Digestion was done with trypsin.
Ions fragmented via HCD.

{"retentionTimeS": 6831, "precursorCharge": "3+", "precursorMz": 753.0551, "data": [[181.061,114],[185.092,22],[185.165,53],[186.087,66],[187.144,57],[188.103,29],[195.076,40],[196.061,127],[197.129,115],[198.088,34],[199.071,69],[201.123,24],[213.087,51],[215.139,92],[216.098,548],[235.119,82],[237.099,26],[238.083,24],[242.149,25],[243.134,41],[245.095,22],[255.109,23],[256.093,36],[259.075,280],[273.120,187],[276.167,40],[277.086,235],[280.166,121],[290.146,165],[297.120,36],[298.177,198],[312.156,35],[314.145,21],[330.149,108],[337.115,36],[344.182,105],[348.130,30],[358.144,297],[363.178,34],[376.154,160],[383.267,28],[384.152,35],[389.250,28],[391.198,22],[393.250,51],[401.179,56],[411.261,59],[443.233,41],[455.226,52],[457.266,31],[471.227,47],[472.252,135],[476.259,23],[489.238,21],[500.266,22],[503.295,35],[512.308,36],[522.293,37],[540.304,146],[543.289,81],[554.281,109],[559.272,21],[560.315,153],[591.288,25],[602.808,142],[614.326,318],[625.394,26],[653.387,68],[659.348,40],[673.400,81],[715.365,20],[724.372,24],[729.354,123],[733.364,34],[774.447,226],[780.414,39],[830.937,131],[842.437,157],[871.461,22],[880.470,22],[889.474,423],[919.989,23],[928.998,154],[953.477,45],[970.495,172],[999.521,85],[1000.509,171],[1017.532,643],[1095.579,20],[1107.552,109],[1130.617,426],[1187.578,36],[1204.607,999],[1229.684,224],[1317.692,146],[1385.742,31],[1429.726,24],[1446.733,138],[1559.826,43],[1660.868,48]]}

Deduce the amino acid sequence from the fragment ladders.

The precursor's neutral mass is 2256.143 Da, given m/z 753.0551 and charge 3+.

y ions in order from the C-terminus, measured from water plus a proton (19.018):
y(n) 472.252: +453.234 = unidentified residues
y(n) 543.289: +71.037 = A
y(n) 614.326: +71.037 = A
y(n) 729.354: +115.028 = D
y(n) 842.437: +113.083 = L/I
y(n) 970.495: +128.058 = Q
y(n) 1107.552: +137.057 = H
y(n) 1204.607: +97.055 = P
y(n) 1317.692: +113.085 = L/I
y(n) 1446.733: +129.041 = E
y(n) 1559.826: +113.093 = L/I
y(n) 1660.868: +101.042 = T
The gap from the last y ion to the whole peptide (MH+) is 596.28, which corresponds to unidentified residues

b ladder, starting at 1.007 for a proton, read from the N-terminus:
b2 216.098: +215.091 = tentatively N + T, or Q + S, order unknown
b3 273.120: +57.022 = G
b4 401.179: +128.059 = Q

Given the precursor mass, the b ion at 401.179 and the y ion at 1660.868 break bonds that are 196.11 apart: tentatively P + V, order unknown

These singly charged ions give only part of the sequence: (215.091 Da)GQ(196.11 Da)TLELPHQLDAA(453.234 Da). L is written for L/I.

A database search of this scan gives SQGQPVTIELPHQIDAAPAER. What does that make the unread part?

215.091: SQ, 215.091 by calculation
196.11: PV, 196.121 by calculation
453.234: PAER, 453.234 by calculation
The whole peptide comes to 2256.150 Da, against 2256.143 measured.

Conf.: 99%
Peak identities: 1204.607 = y11, 216.098 = b2, 614.326 = y6, 298.177 = int. PVT, 273.120 = b3, 970.495 = y9, 842.437 = y8, 928.998 = y17++, 540.304 = int. PVTIE, 1317.692 = y12, 602.808 = y11++, 1446.733 = y13, 472.252 = y4, 830.937 = y15++, 729.354 = y7, 280.166 = int. PVT-H2O, 197.129 = int. PV, 1107.552 = y10, 554.281 = y10++, 344.182 = int. TIE, 215.139 = int. TI, 235.119 = int. PH, 543.289 = y5, 199.071 = b2-NH3, 653.387 = int. PVTIEL, 186.087 = int. QG, 411.261 = int. PVTI, 187.144 = int. TI-CO, 401.179 = b4, 455.226 = y4-NH3, 1660.868 = y15, 953.477 = y9-NH3, 1559.826 = y14, 243.134 = int. IE, 659.348 = y12++, 780.414 = y14++, 1187.578 = y11-NH3, 256.093 = b3-NH3, 384.152 = b4-NH3, 363.178 = int. PHQ, 198.088 = b2-H2O, 457.266 = int. TIEL, 188.103 = y3++, 242.149 = int. QI, 591.288 = int. PHQID, 201.123 = int. VT, 476.259 = int. LPHQ, 919.989 = y17-H2O++, 255.109 = b3-H2O, 880.470 = y16++, 871.461 = y16-H2O++, 314.145 = int. QGQ
Probable second peptide in the scan: EM(ox)VIQDTLGNITR, 2+, precursor 753.38. Ions: 276.167 = y2, 277.086 = b2, 376.154 = b3, 389.250 = y3, 489.238 = b4, 503.295 = y4, 560.315 = y5, 673.400 = y6, 774.447 = y7, 889.474 = y8, 1017.532 = y9, 1130.617 = y10, 1229.684 = y11